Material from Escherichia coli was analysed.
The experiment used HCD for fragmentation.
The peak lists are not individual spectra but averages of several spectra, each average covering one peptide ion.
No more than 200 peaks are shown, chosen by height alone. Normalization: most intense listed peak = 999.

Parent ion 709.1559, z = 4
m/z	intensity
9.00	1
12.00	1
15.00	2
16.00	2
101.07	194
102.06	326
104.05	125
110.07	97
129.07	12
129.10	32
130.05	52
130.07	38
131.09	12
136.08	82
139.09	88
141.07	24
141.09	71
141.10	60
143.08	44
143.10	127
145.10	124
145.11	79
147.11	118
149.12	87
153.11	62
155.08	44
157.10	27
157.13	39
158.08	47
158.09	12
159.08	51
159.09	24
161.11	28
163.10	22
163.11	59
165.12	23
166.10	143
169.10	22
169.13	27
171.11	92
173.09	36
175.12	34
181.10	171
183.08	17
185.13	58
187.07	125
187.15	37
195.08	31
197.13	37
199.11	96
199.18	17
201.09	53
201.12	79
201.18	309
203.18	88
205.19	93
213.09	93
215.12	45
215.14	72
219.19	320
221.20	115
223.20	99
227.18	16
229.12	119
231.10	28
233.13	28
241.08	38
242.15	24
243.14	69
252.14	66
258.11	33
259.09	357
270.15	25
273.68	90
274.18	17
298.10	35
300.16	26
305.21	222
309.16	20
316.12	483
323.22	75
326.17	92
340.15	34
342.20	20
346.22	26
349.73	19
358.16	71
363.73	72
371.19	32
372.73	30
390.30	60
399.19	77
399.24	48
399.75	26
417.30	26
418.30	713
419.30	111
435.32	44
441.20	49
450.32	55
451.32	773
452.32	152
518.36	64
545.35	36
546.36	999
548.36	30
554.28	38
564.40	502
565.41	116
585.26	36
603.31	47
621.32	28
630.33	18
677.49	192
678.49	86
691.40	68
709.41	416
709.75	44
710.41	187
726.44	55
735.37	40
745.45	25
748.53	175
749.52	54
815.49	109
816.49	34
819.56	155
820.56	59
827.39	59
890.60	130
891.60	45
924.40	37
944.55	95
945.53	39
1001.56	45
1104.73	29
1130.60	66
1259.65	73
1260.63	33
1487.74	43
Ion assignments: 451.32 = y1 +K[iTRAQ8plex], 564.40 = y2 +L, 677.49 = y3 +L, 748.53 = y4 +A, 819.56 = y5 +A, 890.60 = y6 +A, 1104.73 = y8 +TL, 945.53 = y15 2+, 418.30 = b1 +[iTRAQ8plex]-I, 546.36 = b2 +Q, 815.49 = b5 +PTA, 944.55 = b6 +E, 1001.56 = b7 +G, 1130.60 = b8 +E, 1259.65 = b9 +E, 1487.74 = b11 +LD, 726.44 = b4-H2O, 390.30 = a1, 518.36 = a2, 252.14 = internal PTA-H2O, 258.11 = internal AEG, 270.15 = internal PTA, 298.10 = internal EGE-H2O, 316.12 = internal EGE, 340.15 = internal ELD-H2O, 342.20 = internal LDL, 358.16 = internal ELD, 399.19 = internal PTAE, 585.26 = internal PTAEGE, 101.07 = Q immonium, 102.06 = E immonium, 305.21 = cleaved tag, 419.30 = b1 isotope, 452.32 = y1 isotope, 565.41 = y2 isotope, 678.49 = y3 isotope, 749.52 = y4 isotope, 816.49 = b5 isotope, 820.56 = y5 isotope, 891.60 = y6 isotope, 1260.63 = b9 isotope
Leading candidate: [iTRAQ8plex]-IQPTAEGEELDLETLAAALLK[iTRAQ8plex] (confident, 99%)
PTMs: an iTRAQ 8-plex tag on the N-terminus and an iTRAQ 8-plex tag on K21 | Calculated monoisotopic mass: 2832.5946 Da | Order not shown by the fragments: P3-A5, L10-D11, L12-E13, T14-L15